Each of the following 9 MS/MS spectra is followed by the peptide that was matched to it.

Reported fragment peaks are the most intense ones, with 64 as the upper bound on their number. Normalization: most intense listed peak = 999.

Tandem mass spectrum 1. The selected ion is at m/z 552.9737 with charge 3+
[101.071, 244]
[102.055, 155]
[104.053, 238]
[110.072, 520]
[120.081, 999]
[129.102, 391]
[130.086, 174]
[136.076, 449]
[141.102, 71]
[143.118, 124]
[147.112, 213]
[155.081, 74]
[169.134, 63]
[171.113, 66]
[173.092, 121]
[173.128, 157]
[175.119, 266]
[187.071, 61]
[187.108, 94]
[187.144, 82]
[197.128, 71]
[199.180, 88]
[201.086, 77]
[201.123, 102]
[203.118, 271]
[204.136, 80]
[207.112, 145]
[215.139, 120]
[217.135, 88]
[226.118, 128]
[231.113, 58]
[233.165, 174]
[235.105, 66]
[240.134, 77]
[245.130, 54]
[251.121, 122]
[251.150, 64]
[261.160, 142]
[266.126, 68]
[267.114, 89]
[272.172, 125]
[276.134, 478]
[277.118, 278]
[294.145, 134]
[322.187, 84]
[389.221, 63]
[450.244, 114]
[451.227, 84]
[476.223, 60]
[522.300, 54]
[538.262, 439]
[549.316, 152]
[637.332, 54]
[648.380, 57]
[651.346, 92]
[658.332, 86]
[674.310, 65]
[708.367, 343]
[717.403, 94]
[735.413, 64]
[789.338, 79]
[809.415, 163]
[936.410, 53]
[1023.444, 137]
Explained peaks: immonium Q = 101.071; immonium E = 102.055; immonium H = 110.072; immonium F = 120.081; y1 = 175.119; y3²⁺ = 226.118; b3 = 322.187; b4 = 450.244; y3 = 451.227; y4 = 538.262; b5 = 549.316; b6 = 648.380; y5 = 651.346; y6 = 708.367; b7-H2O = 717.403; b7 = 735.413; y7 = 809.415
Likeliest peptide: LAHQVVSLTGISFER
Match confidence: 0.99
Bond coverage: 11 of 14
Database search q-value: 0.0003
Neutral mass: 1655.899 Da

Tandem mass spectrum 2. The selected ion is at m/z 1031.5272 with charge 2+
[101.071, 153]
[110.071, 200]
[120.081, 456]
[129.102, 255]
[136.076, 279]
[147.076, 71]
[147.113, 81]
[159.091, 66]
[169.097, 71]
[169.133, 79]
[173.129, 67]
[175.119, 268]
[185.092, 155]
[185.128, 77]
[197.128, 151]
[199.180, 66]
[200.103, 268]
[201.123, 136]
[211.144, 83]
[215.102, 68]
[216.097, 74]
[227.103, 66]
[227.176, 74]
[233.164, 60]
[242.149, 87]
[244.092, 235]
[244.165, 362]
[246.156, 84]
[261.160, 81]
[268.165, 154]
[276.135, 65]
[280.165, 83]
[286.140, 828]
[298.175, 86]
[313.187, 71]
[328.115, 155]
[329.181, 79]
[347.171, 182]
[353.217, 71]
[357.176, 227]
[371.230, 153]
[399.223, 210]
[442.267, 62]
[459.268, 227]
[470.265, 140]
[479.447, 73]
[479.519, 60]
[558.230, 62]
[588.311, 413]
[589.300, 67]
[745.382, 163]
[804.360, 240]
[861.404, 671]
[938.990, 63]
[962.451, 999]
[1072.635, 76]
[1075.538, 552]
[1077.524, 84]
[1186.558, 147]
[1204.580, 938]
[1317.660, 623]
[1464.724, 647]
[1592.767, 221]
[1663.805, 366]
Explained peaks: immonium Q = 101.071; immonium F = 120.081; y1 = 175.119; internal IA = 185.128; internal LI-CO = 199.180; internal AQ = 200.103; internal EN-CO = 216.097; internal LI = 227.176; internal FI-CO = 233.164; internal EN = 244.092; y2 = 246.156; internal FI = 261.160; internal QF = 276.135; b3 = 286.140; internal IAQ = 313.187; internal AQF = 347.171; a4 = 371.230; b4 = 399.223; a5 = 442.267; y4 = 459.268; b5 = 470.265; y5 = 588.311; b7 = 745.382; y8 = 861.404; y9 = 962.451; y10 = 1075.538; y11-H2O = 1186.558; y11 = 1204.580; y12 = 1317.660; y13 = 1464.724
Likeliest peptide: GDLIAQFIEITGTDENVAR
Match confidence: 0.99
Bond coverage: 13 of 18
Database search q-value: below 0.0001
Neutral mass: 2061.040 Da

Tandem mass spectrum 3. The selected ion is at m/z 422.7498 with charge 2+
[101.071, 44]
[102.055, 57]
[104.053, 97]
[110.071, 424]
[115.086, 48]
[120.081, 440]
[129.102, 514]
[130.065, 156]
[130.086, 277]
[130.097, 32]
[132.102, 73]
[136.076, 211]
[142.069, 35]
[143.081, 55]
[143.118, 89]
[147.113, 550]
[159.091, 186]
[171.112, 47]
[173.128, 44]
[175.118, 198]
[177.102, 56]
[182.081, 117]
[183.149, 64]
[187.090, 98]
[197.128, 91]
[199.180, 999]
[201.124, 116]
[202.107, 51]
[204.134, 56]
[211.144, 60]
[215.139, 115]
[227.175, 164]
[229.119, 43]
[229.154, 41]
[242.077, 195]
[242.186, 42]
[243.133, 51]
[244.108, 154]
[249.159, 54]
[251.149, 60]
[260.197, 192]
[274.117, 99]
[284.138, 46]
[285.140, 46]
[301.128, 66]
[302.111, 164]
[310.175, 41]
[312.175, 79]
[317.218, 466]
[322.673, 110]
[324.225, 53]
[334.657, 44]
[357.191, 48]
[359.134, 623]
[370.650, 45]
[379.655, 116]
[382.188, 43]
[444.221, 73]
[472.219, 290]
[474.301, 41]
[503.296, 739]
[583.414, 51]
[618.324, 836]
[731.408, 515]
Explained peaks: y1-H2O = 129.102; y1-NH3 = 130.086; internal GI-CO = 143.118; y1 = 147.113; immonium W = 159.091; internal GI = 171.112; a2 = 199.180; internal LD-CO = 201.124; b2 = 227.175; internal LD = 229.119; y2-H2O = 242.186; internal WG = 244.108; y2 = 260.197; internal DW-CO = 274.117; internal DW = 302.111; y3 = 317.218; internal WGI = 357.191; internal DWG = 359.134; internal LDWG = 472.219; y4 = 503.296; y5 = 618.324; y6 = 731.408
Likeliest peptide: LLDWGIK
Match confidence: 0.99
Bond coverage: 6 of 6
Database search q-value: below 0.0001
Neutral mass: 843.485 Da

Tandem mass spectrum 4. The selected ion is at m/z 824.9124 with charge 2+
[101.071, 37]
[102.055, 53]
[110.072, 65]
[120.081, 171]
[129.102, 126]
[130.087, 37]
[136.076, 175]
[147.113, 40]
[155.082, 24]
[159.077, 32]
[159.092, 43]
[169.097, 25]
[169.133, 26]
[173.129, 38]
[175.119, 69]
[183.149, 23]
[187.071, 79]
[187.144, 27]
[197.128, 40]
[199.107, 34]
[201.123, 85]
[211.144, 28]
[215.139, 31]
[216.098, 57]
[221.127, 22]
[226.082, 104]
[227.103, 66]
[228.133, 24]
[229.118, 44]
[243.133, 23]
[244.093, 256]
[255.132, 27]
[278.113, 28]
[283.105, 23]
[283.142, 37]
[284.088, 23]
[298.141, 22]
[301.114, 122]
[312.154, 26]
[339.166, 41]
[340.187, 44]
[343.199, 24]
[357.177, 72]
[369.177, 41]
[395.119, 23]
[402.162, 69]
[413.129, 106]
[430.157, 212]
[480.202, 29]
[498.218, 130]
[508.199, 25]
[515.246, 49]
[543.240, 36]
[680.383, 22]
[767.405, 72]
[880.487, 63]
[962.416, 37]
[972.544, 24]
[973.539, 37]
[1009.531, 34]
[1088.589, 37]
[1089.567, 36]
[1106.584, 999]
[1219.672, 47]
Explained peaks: immonium E = 102.055; immonium F = 120.081; a2 = 159.077; internal LS-CO = 173.129; y1 = 175.119; internal IP-CO = 183.149; b2 = 187.071; internal PE-CO = 199.107; internal LS = 201.123; internal IP = 211.144; internal EI-CO = 215.139; internal EN-CO = 216.098; internal EN-H2O = 226.082; internal PE = 227.103; internal EI = 243.133; internal EN = 244.093; b3-H2O = 283.105; b3-NH3 = 284.088; b3 = 301.114; internal NEI-H2O = 339.166; internal EIP = 340.187; internal NEI = 357.177; a4 = 402.162; b4-NH3 = 413.129; b4 = 430.157; a5 = 515.246; b5 = 543.240; y7 = 767.405; y8 = 880.487; y9 = 1009.531; y10-NH3 = 1089.567; y10 = 1106.584; y11 = 1219.672
Likeliest peptide: GENEIPELSASFLSR
Match confidence: 0.99
Bond coverage: 8 of 14
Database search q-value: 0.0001
Neutral mass: 1647.810 Da

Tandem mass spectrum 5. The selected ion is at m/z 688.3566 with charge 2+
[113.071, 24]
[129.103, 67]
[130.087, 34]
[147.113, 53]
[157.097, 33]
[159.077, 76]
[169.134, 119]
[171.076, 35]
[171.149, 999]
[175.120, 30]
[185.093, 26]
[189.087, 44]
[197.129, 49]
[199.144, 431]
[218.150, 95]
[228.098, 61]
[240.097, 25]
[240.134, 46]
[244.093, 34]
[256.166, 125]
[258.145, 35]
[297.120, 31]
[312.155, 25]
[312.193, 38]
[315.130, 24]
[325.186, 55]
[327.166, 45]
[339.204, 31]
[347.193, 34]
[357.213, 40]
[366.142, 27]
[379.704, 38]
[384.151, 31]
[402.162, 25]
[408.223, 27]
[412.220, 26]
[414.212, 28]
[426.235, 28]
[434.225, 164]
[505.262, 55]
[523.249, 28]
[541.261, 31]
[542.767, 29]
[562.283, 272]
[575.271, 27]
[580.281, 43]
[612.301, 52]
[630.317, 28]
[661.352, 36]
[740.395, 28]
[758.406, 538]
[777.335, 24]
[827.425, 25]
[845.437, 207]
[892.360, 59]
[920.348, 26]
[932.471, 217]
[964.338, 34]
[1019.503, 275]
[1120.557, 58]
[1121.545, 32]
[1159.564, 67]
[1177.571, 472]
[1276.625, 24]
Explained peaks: y1-H2O = 129.103; y1-NH3 = 130.087; y1 = 147.113; internal VG = 157.097; internal GT = 159.077; internal PV-CO = 169.134; internal TS-H2O = 171.076; a2 = 171.149; internal SP = 185.093; internal TS = 189.087; internal PV = 197.129; b2 = 199.144; y2 = 218.150; internal VGT-H2O = 240.134; b3 = 256.166; internal VGT = 258.145; internal PVGA = 325.186; b4-H2O = 339.204; y3 = 347.193; b4 = 357.213; y8²⁺ = 379.704; internal PVGAS = 412.220; b5-H2O = 426.235; y4 = 434.225; y5 = 505.262; internal PVGASE = 541.261; y6 = 562.283; y13-H2O²⁺ = 580.281; y7 = 661.352; y8-H2O = 740.395; y8 = 758.406; y9-H2O = 827.425; y9 = 845.437; y10 = 932.471; y11 = 1019.503; y12 = 1120.557; y13-H2O = 1159.564; y13 = 1177.571
Likeliest peptide: VVGTSSSPVGASEAK
Match confidence: 0.99
Bond coverage: 13 of 14
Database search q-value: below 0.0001
Neutral mass: 1374.699 Da

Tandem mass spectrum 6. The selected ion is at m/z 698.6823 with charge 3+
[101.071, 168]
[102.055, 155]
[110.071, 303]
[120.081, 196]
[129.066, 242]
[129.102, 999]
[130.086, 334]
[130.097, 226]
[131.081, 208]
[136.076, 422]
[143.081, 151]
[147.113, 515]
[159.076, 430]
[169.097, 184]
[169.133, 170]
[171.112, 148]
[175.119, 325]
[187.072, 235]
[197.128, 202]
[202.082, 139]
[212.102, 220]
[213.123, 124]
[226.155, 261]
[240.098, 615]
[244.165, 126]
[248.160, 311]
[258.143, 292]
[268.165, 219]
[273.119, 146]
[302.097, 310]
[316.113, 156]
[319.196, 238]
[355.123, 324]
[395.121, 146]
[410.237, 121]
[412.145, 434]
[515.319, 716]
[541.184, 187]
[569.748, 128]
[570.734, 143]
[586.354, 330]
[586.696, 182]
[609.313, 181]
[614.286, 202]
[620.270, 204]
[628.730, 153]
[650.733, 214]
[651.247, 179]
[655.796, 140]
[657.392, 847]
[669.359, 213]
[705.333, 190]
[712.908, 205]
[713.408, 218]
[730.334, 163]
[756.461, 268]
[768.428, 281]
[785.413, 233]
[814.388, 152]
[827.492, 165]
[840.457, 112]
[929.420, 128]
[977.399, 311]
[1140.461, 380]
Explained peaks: immonium Q = 101.071; immonium E = 102.055; y1-H2O = 129.102; y1-NH3 = 130.086; y1 = 147.113; a2 = 212.102; b2 = 240.098; y2 = 248.160; internal APV = 268.165; internal DGE = 302.097; internal GEE = 316.113; y3 = 319.196; b3 = 355.123; b4-NH3 = 395.121; b4 = 412.145; y5 = 515.319; b5 = 541.184; b10²⁺ = 569.748; y6 = 586.354; y7 = 657.392; internal PKKDEA = 669.359; y14²⁺ = 712.908; y14²⁺ iso1 = 713.408; y8 = 756.461; y15-H2O²⁺ = 768.428; y9 = 827.492
Likeliest peptide: (-17.03)-QQDGEEPKKDEAVAAPVATK
Match confidence: 0.99
Bond coverage: 14 of 19
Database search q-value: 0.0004
Neutral mass: 2093.025 Da

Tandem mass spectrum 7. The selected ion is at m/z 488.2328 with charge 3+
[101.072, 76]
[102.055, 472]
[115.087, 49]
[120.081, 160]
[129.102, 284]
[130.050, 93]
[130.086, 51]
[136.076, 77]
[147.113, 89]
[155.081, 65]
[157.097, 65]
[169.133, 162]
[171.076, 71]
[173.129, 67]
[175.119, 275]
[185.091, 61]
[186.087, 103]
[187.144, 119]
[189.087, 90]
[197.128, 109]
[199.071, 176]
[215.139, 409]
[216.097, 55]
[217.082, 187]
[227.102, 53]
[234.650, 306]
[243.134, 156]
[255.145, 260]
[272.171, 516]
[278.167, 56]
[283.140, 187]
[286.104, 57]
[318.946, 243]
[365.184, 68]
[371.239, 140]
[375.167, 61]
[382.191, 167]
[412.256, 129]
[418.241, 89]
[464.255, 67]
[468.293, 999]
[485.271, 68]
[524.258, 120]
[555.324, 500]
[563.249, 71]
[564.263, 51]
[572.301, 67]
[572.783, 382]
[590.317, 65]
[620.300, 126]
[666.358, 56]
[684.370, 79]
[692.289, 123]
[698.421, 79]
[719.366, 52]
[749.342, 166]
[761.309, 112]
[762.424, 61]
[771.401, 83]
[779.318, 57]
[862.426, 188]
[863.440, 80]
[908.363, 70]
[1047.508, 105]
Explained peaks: immonium E = 102.055; y1 = 175.119; y4²⁺ = 234.650; y2-NH3 = 255.145; y2 = 272.171; y5²⁺ = 278.167; y3 = 371.239; b3 = 375.167; y4 = 468.293; y5 = 555.324; b5 = 563.249; y6-H2O = 666.358; y6 = 684.370; b6 = 692.289; b7-H2O = 761.309; y7 = 771.401; b7 = 779.318; b8 = 908.363
Likeliest peptide: KMDTSESESPVPR
Match confidence: 0.99
Bond coverage: 9 of 12
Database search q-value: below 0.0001
Neutral mass: 1461.677 Da

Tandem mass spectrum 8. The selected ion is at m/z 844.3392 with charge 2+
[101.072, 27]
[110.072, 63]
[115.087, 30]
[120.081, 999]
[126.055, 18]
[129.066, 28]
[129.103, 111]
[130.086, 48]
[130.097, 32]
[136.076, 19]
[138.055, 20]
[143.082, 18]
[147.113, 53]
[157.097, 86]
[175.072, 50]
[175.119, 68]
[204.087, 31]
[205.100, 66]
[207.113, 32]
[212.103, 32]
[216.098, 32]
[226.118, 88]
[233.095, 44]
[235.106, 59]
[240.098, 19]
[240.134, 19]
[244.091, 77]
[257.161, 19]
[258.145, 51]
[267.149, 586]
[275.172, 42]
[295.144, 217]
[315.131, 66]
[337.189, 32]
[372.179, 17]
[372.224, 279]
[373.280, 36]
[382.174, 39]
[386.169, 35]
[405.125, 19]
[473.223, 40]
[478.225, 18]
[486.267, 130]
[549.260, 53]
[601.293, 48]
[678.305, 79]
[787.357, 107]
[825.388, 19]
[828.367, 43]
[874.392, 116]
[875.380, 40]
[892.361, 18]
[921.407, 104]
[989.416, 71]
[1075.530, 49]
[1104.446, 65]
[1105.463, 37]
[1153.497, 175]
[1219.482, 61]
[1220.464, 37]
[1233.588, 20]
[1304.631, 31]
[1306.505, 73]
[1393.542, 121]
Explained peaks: immonium Q = 101.072; immonium F = 120.081; y1-H2O = 129.103; y1-NH3 = 130.086; y1 = 147.113; internal SS = 175.072; internal FS-CO = 207.113; internal NP = 212.103; internal PQ = 226.118; internal FS = 235.106; y2-H2O = 257.161; y2-NH3 = 258.145; a2 = 267.149; y2 = 275.172; b2 = 295.144; y3 = 372.224; b3 = 382.174; internal SSDD = 405.125; y4 = 486.267; y5 = 601.293; y7 = 787.357; y8 = 874.392; y9 = 989.416; y10 = 1104.446; y11 = 1219.482; y12 = 1306.505; y13 = 1393.542
Likeliest peptide: FFSSDDDSGEDNPQK
Match confidence: 0.99
Bond coverage: 12 of 14
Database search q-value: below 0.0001
Neutral mass: 1686.664 Da

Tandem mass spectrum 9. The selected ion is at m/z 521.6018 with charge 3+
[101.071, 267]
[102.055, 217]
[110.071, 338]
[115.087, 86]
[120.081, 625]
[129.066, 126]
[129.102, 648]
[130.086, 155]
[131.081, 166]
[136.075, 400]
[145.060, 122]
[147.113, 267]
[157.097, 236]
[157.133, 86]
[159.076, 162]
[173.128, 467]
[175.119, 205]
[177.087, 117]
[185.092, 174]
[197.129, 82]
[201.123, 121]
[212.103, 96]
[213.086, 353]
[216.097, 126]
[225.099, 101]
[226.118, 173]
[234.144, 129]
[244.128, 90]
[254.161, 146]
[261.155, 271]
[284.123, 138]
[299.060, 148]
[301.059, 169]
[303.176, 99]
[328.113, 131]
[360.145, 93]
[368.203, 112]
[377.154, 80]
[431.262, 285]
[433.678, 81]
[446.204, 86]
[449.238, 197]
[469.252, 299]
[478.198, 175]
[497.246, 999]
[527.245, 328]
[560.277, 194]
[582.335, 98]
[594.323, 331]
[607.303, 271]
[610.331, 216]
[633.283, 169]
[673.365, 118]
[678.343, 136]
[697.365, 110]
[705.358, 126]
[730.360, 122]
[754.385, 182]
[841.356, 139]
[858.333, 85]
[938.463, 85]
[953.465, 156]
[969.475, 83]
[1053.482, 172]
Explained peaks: immonium Q = 101.071; immonium E = 102.055; y1-H2O = 129.102; y1-NH3 = 130.086; y2²⁺ = 131.081; immonium Y = 136.075; y1 = 147.113; y2-NH3 = 244.128; b2 = 254.161; y2 = 261.155; b3 = 368.203; y4 = 431.262; a4 = 469.252; b4 = 497.246; a5 = 582.335; y5 = 594.323; b5 = 610.331; b6 = 697.365; y6-NH3 = 705.358; b7 = 754.385; y9 = 953.465; b9 = 969.475
Likeliest peptide: RPNEISGSQYGLNK
Match confidence: 0.99
Bond coverage: 10 of 13
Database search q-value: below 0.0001
Neutral mass: 1561.784 Da

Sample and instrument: The sample was taken from Drosophila melanogaster. The protease here was trypsin. Fragmentation by HCD; spectra measured on Q Exactive.